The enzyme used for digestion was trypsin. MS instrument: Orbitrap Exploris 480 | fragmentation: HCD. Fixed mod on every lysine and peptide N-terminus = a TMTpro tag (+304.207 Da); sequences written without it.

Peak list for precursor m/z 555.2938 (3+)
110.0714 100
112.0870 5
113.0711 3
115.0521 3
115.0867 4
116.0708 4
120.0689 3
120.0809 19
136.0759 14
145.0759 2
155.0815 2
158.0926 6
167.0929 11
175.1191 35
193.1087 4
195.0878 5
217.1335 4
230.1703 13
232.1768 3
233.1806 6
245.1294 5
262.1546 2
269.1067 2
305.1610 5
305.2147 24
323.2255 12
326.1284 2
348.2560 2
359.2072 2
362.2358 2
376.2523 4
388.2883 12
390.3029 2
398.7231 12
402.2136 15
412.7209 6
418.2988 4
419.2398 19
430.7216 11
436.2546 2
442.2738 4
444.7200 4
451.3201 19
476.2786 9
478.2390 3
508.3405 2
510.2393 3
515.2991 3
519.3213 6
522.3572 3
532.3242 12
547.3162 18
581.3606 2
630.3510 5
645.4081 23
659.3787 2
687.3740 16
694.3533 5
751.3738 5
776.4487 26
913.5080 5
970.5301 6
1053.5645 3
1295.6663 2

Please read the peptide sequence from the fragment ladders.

Precursor m/z = 555.2938, charge = 3+, neutral mass = 1662.860 Da.

y series from the C-terminal end, starting value H2O + H+ (19.018):
y1 175.1191: +156.1013 = R
y3 419.2398: +244.1207 = a gap consistent with F + P, or L/I + M
y4 532.3242: +113.0844 = L/I
y5 645.4081: +113.0839 = L/I
y6 776.4487: +131.0406 = M
y7 913.5080: +137.0593 = H
y8 970.5301: +57.0221 = G
Last y ion to MH+: 693.34 = an unread stretch

From a start of one proton (1.007), the b ions read from the N-terminal end:
b1 362.2358: +361.2285 = G with the terminal +304.21
b 476.2786: +114.0428 = a gap consistent with N, or G + G
b 547.3162: +71.0376 = A
b 694.3533: +147.0371 = M(+15.99)
b 751.3738: +57.0205 = G

The steps fix G(114.0428 Da)AM(ox)GHMLL(244.1207 Da)R, where a mass stands for residues that they leave open. Read L as L or I.

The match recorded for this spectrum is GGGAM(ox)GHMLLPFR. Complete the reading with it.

Gap 114.0428 -> GG (114.043)
Gap 244.1207 -> PF (244.121)
The peptide's calculated mass is 1662.866 Da.

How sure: 99%
Peaks accounted for:
* 110.07 = immonium H
* 175.12 = y1
* 776.45 = y6
* 305.21 = intact tag
* 645.41 = y5
* 419.24 = y3
* 120.08 = immonium F
* 547.32 = b4
* 687.37 = b6-CH4SO
* 402.21 = y3-NH3
* 532.32 = y4
* 167.09 = int GH-CO
* 476.28 = b3
* 970.53 = y8
* 158.09 = y1-NH3
* 519.32 = a4
* 751.37 = b6
* 195.09 = int GH
* 630.35 = b5-CH4SO
* 245.13 = int PF
* 112.09 = immonium R-NH3
* 694.35 = b5
* 913.51 = y7
* 305.16 = y2-NH3
* 444.72 = b7²⁺
* 217.13 = int PF-CO
* 515.30 = y4-NH3
* 1053.56 = y9-CH4SO
* 510.24 = b8²⁺
* 269.11 = int HM
* 362.24 = b1
* 326.13 = int GHM